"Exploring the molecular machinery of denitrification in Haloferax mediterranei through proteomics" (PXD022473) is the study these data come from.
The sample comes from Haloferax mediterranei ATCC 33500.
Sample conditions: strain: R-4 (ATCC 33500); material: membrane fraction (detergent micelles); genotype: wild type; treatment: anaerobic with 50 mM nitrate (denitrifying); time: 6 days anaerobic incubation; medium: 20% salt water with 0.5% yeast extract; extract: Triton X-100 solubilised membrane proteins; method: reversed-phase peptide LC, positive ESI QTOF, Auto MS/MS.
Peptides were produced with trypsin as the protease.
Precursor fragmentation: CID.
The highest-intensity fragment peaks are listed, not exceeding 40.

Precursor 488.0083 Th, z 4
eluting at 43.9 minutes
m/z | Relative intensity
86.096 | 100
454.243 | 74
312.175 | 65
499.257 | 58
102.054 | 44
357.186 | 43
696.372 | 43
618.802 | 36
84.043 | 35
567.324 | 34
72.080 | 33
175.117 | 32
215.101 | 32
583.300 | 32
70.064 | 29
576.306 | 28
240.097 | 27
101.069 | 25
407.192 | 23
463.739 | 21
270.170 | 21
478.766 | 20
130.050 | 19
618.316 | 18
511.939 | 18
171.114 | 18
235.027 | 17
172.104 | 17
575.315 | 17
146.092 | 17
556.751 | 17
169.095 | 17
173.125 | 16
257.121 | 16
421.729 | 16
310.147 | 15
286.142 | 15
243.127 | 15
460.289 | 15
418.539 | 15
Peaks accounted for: 70.064 is immonium P | 72.080 is immonium V | 84.043 is immonium E-H2O | 86.096 is immonium L/I | 102.054 is immonium E | 171.114 is internal LG | 175.117 is y1 | 215.101 is internal VD | 312.175 is y2 | 357.186 is b3 | 418.539 is y11+++ | 454.243 is b4 | 463.739 is y8++ | 499.257 is y9++ | 567.324 is b5 | 583.300 is y5 | 618.316 is b11-H2O++ | 618.802 is b11-NH3++ | 696.372 is b6
First choice: RAEPLEQQATELGVDHR
Certainty: 0.90
PTMs: none | Theoretical neutral mass: 1947.9763 Da | Precursor mass error: +14.3 ppm | Backbone bonds with an ion: 9 of 16 | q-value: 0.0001 | From protein: Saccharopine dehydrogenase (HFX_6053, I3RAC0) | Species: Haloferax mediterranei